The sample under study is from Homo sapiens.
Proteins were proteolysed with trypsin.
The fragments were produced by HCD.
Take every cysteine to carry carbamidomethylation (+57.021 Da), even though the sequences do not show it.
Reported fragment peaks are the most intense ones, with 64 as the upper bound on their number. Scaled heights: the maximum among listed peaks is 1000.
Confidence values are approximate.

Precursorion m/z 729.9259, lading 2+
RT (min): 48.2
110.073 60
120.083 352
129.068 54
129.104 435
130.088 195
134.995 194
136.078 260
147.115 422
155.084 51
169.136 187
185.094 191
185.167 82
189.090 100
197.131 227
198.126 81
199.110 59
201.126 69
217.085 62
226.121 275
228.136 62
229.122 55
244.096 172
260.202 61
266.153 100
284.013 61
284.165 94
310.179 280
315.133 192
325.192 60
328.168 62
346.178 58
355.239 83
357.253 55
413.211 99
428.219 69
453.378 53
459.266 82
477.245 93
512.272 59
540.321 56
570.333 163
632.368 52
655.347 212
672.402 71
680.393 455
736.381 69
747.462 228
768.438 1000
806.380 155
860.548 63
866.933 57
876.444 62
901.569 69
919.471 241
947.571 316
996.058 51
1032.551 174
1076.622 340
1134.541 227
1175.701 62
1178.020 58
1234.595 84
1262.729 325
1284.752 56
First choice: VPSVESLFRSPIK (confident)
Elemental formula: C67H111N17O19; Precursor error: +8.9 ppm; Explained intensity: 41%; From protein: Golgin subfamily A member 4 (GOLGA4, Q13439); Protein positions: 69-81; Protein's organism: Homo sapiens; Precursor neutral mass: 1457.837 Da
Identified fragments:
110.073 60 [n/a]
120.083 352 [Imm-F]
129.068 54 [n/a]
129.104 435 [y1-H2O]
130.088 195 [y1-NH3]
134.995 194 [n/a]
136.078 260 [n/a]
147.115 422 [y1]
155.084 51 [n/a]
169.136 187 [a2]
185.094 191 [n/a]
185.167 82 [n/a]
189.090 100 [n/a]
197.131 227 [b2]
198.126 81 [n/a]
199.110 59 [n/a]
201.126 69 [n/a]
217.085 62 [n/a]
226.121 275 [n/a]
228.136 62 [n/a]
229.122 55 [n/a]
244.096 172 [n/a]
260.202 61 [y2]
266.153 100 [b3-H2O]
284.013 61 [n/a]
284.165 94 [b3]
310.179 280 [n/a]
315.133 192 [n/a]
325.192 60 [n/a]
328.168 62 [n/a]
346.178 58 [n/a]
355.239 83 [n/a]
357.253 55 [y3]
413.211 99 [internal PSVE]
428.219 69 [n/a]
453.378 53 [n/a]
459.266 82 [n/a]
477.245 93 [n/a]
512.272 59 [b5]
540.321 56 [n/a]
570.333 163 [n/a]
632.368 52 [n/a]
655.347 212 [n/a]
672.402 71 [n/a]
680.393 455 [y12++]
736.381 69 [n/a]
747.462 228 [y6]
768.438 1000 [n/a]
806.380 155 [n/a]
860.548 63 [y7]
866.933 57 [n/a]
876.444 62 [n/a]
901.569 69 [n/a]
919.471 241 [n/a]
947.571 316 [y8]
996.058 51 [n/a]
1032.551 174 [n/a]
1076.622 340 [y9]
1134.541 227 [n/a]
1175.701 62 [y10]
1178.020 58 [n/a]
1234.595 84 [n/a]
1262.729 325 [y11]
1284.752 56 [n/a]